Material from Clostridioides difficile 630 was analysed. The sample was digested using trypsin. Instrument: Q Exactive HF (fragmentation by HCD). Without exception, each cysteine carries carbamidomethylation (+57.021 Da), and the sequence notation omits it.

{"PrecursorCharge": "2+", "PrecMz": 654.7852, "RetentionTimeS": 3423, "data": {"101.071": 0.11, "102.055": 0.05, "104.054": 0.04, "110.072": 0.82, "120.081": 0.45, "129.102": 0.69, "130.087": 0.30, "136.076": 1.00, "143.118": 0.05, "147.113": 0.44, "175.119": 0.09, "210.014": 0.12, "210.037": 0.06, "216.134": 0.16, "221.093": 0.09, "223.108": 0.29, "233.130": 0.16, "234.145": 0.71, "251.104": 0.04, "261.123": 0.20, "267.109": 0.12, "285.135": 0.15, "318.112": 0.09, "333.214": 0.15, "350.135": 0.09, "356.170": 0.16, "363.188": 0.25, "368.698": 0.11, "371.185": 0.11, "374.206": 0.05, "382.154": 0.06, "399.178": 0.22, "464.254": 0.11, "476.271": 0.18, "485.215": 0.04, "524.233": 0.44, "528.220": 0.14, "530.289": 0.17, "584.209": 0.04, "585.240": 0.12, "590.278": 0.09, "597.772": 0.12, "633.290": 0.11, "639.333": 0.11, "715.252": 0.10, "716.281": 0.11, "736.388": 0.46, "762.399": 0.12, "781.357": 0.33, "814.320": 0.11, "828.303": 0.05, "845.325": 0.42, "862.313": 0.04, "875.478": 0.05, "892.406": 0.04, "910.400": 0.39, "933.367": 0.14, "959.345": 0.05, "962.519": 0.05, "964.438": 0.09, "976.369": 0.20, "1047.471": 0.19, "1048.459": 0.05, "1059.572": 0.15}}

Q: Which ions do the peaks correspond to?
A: 110.072 imm(H) | 234.145 y(2) | 129.102 y(1)-H2O | 120.081 imm(F) | 147.113 y(1) | 524.233 y(9)++ | 845.325 b(7) | 910.400 y(8) | 781.357 y(7) | 130.087 y(1)-NH3 | 399.178 b(3) | 976.369 b(8) | 1047.471 y(9) | 216.134 y(2)-H2O | 333.214 y(3) | 285.135 internal FH | 528.220 b(4) | 597.772 y(10)++ | 267.109 internal HE | 585.240 b(5) | 464.254 y(4) | 371.185 a(3) | 716.281 b(6) | 318.112 internal EGM | 102.055 imm(E) | 104.054 imm(M)

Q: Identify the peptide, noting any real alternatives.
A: [Carbamyl]-AFHEGMEMVSK (prob. 0.85)

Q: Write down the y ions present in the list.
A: y1, y2, y3, y4, y7, y8, y9 and y10.